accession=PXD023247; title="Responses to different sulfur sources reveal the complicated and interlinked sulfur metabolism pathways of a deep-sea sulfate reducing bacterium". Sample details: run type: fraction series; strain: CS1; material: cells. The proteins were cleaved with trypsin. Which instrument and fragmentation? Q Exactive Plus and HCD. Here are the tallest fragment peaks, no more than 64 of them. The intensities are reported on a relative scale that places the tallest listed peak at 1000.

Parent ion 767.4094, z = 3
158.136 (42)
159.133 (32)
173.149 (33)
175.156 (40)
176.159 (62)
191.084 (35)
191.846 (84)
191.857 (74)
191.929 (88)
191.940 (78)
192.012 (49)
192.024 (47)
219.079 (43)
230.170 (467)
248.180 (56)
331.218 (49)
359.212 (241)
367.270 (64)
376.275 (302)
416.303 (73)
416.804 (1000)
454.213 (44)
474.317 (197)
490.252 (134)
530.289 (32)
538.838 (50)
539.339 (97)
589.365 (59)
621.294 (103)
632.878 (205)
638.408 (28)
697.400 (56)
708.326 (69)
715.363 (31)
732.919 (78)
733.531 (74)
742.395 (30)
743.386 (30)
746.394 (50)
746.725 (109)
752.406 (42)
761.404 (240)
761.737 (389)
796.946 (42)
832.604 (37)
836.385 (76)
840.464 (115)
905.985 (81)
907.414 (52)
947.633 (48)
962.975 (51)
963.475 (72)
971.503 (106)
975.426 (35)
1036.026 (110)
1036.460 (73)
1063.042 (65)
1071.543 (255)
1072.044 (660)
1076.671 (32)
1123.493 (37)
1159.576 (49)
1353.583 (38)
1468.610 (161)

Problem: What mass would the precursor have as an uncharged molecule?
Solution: Using (m/z − 1.00728) × 3, the mass is 2299.206 Da.

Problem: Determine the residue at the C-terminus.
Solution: Lysine, i.e. K.

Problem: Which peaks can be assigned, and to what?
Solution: y1 376.275 | y2 733.531 | y2²⁺ 367.270 | y3 832.604 | y3²⁺ 416.804 | y4 947.633 | y4²⁺ 474.317 | y5 1076.671 | y5²⁺ 538.838 | y6²⁺ 589.365 | y7²⁺ 632.878 | y8²⁺ 697.400 | y9²⁺ 732.919 | y10²⁺ 796.946 | y11²⁺ 840.464 | y12²⁺ 905.985 | y13²⁺ 971.503 | b1 359.212 | b2 490.252 | b3 621.294 | b4 708.326 | b5 836.385 | b6 907.414 | b7 1036.460 | b8 1123.493 | b10 1353.583 | b11 1468.610 | b13²⁺ 962.975 | a1 331.218 | precursor-H2O³⁺ 761.404 | precursor-NH3³⁺ 761.737 | int(MS-CO) 191.084 | int(MS) 219.079 | whole tag 230.170 | b13²⁺ iso1 963.475

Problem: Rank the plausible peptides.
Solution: {"(tmt)-EMMSQAESTEDVK(tmt)K(tmt)": "high, 99%"}

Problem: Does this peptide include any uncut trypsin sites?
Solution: 1 in total, after K13.

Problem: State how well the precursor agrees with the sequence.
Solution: The calculated m/z is 767.4075, so the error is +2.4 ppm.